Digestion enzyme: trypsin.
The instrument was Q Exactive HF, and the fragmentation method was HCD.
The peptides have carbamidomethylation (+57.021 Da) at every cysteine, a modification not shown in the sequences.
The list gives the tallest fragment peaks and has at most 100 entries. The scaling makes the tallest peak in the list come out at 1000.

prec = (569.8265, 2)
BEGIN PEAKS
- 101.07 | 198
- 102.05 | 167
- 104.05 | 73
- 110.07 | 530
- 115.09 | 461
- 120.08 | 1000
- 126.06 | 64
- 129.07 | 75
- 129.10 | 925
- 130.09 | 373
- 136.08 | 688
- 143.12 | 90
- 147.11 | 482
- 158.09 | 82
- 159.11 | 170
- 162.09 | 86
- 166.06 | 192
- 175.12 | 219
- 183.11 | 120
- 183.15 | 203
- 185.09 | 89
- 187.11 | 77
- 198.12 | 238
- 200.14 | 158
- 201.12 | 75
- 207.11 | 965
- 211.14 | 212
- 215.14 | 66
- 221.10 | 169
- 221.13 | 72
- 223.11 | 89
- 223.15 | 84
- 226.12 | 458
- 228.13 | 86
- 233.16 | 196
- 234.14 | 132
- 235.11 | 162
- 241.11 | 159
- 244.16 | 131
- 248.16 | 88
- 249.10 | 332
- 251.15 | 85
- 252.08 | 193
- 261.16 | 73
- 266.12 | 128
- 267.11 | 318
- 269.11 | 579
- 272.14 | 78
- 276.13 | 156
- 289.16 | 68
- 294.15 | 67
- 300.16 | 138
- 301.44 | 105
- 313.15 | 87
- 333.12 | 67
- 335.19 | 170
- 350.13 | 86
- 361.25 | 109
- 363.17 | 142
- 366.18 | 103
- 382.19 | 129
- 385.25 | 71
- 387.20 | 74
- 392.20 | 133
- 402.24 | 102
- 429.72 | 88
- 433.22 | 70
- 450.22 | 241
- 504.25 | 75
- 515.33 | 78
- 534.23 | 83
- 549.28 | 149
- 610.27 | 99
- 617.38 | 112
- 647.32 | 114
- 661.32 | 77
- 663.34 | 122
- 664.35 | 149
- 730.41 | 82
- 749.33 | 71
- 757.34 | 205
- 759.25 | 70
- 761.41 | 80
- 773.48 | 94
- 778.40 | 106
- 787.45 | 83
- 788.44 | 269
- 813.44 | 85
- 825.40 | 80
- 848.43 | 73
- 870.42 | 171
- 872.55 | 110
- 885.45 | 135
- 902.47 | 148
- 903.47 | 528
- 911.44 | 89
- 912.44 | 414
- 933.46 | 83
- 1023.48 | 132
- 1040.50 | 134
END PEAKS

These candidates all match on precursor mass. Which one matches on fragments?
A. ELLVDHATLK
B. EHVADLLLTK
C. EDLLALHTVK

Choice B, EHVADLLLTK.

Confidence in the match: very strong, 99%
Annotated peaks:
y1: 147.11
y2: 248.16
y3: 361.25
y7: 773.48
y8: 872.55
b2: 267.11
b3: 366.18
y1-H2O: 129.10
y1-NH3: 130.09
b2-H2O: 249.10
b5-H2O: 534.23
b6-H2O: 647.32
a1: 102.05
immonium H: 110.07